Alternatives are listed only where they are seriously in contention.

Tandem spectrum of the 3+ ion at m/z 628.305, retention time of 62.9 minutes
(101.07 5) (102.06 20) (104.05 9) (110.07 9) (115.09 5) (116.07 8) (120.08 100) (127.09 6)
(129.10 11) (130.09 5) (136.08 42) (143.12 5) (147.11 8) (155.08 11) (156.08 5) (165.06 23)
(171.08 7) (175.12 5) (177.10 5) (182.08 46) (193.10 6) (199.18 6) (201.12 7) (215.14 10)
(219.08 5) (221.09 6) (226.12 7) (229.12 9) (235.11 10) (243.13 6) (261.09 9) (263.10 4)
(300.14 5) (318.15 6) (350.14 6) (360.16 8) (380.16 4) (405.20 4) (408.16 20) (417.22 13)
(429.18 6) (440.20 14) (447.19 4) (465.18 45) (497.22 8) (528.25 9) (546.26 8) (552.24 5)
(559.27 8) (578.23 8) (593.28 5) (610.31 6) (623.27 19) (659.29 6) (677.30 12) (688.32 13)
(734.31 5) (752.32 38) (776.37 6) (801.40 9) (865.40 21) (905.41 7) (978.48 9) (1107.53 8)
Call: MSVMEVVELIEAM(ox)EEK
Confidence in the match: 0.99
Close rivals: -
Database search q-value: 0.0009
Termini: one end was not made by the enzyme
Peaks accounted for:
  147.11 y1
  405.20 y3
  552.24 y4
  623.27 y5
  752.32 y6
  865.40 y7
  978.48 y8
  1107.53 y9
  219.08 b2
  318.15 b3
  578.23 b5
  677.30 b6
  776.37 b7
  905.41 b8
  129.10 y1-H2O
  130.09 y1-NH3
  559.27 y5-CH4SO
  688.32 y6-CH4SO
  734.31 y6-H2O
  801.40 y7-CH4SO
  300.14 b3-H2O
  659.29 b6-H2O
  360.16 internal VME
  447.19 internal SVME
  102.06 immonium E
  104.05 immonium M

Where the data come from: Proteolysis was carried out with trypsin. MS2 spectra: HCD, acquired on Orbitrap Exploris 480.